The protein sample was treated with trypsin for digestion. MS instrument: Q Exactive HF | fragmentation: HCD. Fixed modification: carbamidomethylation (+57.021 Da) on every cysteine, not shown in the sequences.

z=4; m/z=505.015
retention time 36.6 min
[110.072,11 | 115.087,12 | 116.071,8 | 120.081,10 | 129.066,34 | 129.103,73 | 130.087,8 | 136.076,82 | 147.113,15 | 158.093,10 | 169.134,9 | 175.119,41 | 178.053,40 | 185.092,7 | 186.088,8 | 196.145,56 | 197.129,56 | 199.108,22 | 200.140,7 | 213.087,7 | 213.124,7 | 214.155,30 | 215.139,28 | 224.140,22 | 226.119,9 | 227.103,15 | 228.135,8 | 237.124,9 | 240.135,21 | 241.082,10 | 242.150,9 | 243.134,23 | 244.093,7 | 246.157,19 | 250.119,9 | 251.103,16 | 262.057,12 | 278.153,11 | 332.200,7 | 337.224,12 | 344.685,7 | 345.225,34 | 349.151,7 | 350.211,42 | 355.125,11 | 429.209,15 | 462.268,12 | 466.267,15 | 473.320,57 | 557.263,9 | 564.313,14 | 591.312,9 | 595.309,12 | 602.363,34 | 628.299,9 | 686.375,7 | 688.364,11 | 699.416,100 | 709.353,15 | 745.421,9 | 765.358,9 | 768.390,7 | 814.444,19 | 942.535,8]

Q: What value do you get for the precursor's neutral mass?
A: Computed: 2016.031 Da. Method: (m/z − 1.00728) × 4.

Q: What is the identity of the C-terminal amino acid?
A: Arginine (R).

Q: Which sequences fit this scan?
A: QILEENYGQKDPEKVAR
Match confidence: very high

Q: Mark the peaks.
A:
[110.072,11 n/a | 115.087,12 n/a | 116.071,8 n/a | 120.081,10 n/a | 129.066,34 n/a | 129.103,73 n/a | 130.087,8 n/a | 136.076,82 immonium Y | 147.113,15 n/a | 158.093,10 y1-NH3+ | 169.134,9 n/a | 175.119,41 y1+ | 178.053,40 n/a | 185.092,7 int. DP-CO | 186.088,8 int. GQ | 196.145,56 n/a | 197.129,56 n/a | 199.108,22 int. PE-CO | 200.140,7 n/a | 213.087,7 int. DP | 213.124,7 n/a | 214.155,30 a2+ | 215.139,28 int. LE-CO | 224.140,22 b2-H2O+ | 226.119,9 n/a | 227.103,15 int. PE | 228.135,8 n/a | 237.124,9 n/a | 240.135,21 n/a | 241.082,10 n/a | 242.150,9 b2+ | 243.134,23 int. LE | 244.093,7 int. EN | 246.157,19 y2+ | 250.119,9 n/a | 251.103,16 n/a | 262.057,12 n/a | 278.153,11 n/a | 332.200,7 n/a | 337.224,12 b3-H2O+ | 344.685,7 n/a | 345.225,34 y3+ | 349.151,7 int. YGQ | 350.211,42 y6++ | 355.125,11 n/a | 429.209,15 int. GQKD | 462.268,12 n/a | 466.267,15 b4-H2O+ | 473.320,57 y4+ | 557.263,9 n/a | 564.313,14 y10++ | 591.312,9 n/a | 595.309,12 b5-H2O+ | 602.363,34 y5+ | 628.299,9 n/a | 686.375,7 n/a | 688.364,11 n/a | 699.416,100 y6+ | 709.353,15 b6-H2O+ | 745.421,9 n/a | 765.358,9 n/a | 768.390,7 n/a | 814.444,19 y7+ | 942.535,8 y8+]

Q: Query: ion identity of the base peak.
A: The peak at m/z 699.416 is y6+: the last 6 residues (PEKVAR), charge 1+.

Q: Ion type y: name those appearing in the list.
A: y1, y2, y3, y4, y5, y6, y7, y8 and y10.